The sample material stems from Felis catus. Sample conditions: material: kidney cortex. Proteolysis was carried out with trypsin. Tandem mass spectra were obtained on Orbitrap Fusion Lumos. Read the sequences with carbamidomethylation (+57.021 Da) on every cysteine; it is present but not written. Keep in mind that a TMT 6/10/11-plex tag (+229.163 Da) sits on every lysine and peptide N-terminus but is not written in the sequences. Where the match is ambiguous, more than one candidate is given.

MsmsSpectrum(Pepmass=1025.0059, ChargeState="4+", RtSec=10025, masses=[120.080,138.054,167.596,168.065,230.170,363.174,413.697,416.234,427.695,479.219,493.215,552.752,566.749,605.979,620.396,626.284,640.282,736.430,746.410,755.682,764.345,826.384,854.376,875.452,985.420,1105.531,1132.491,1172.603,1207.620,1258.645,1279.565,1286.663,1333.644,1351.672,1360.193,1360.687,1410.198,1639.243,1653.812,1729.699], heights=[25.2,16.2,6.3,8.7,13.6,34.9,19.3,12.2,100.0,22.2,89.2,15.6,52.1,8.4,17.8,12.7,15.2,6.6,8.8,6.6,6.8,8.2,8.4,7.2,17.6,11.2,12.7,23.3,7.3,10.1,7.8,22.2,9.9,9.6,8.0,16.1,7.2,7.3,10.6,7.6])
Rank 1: ADHGDEMFFVFGTAFWKGYVEVTEEEELLSR
Confidence: 90%
Could also be: none
PTMs: only the fixed ones
Theoretical neutral mass: 4095.9970 Da
Bond coverage: 13 of 30
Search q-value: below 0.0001
Species: Felis catus
Precursor neutral mass: 4095.994 Da
Residues the ladder does not order: A1-D2, H3-D5, G12-T13, A14-V20, E21-V22, T23-E24, E26-R31
Peaks accounted for: 120.080 -> imm. F; 230.170 -> intact tag; 363.174 -> b5++; 416.234 -> b2; 427.695 -> b6++; 493.215 -> b7++; 566.749 -> b8++; 640.282 -> b9++; 746.410 -> y6; 826.384 -> a6; 854.376 -> b6; 875.452 -> y7; 985.420 -> b7; 1105.531 -> y9; 1132.491 -> b8; 1207.620 -> y18++; 1279.565 -> b9; 1286.663 -> y20++; 1333.644 -> y11; 1351.672 -> y21-NH3++; 1360.193 -> y21++; 1360.687 -> y21++ 13C